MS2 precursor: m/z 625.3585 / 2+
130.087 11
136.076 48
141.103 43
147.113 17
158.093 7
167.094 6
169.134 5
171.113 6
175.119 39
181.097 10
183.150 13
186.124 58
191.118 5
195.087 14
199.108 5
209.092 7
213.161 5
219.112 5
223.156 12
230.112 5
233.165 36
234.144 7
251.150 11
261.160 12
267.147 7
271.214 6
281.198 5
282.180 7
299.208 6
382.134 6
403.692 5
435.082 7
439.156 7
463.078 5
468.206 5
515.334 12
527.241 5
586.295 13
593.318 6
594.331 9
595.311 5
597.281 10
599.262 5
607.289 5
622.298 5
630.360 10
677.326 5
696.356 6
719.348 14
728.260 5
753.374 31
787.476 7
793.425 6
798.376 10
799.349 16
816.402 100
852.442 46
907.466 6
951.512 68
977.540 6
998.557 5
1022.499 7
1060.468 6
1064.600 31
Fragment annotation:
175.12	y1 +R
597.28	y5
696.36	y6 +V
753.37	y7 +G
852.44	y8 +V
951.51	y9 +V
1064.60	y10 +L
299.21	b2 +K[Carbamidomethyl]L
158.09	y1-NH3
281.20	b2-H2O
282.18	b2-NH3
271.21	a2
136.08	imm(Y)
Likeliest peptide: K[Carbamidomethyl]LVVGVAMYGR [likely]; [Carbamidomethyl]-KLVVGVAMYGR [long shot]
The peaks do not settle the modification site.

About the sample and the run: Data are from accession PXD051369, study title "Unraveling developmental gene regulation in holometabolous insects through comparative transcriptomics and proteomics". Sample origin: Bombyx mori. Recorded for this sample: material: whole animal; time: pupa, day 3 post-pupation; stage: pupa. Enzyme used for proteolysis: trypsin. Tandem mass spectra were obtained on Orbitrap Exploris 480 by means of HCD fragmentation.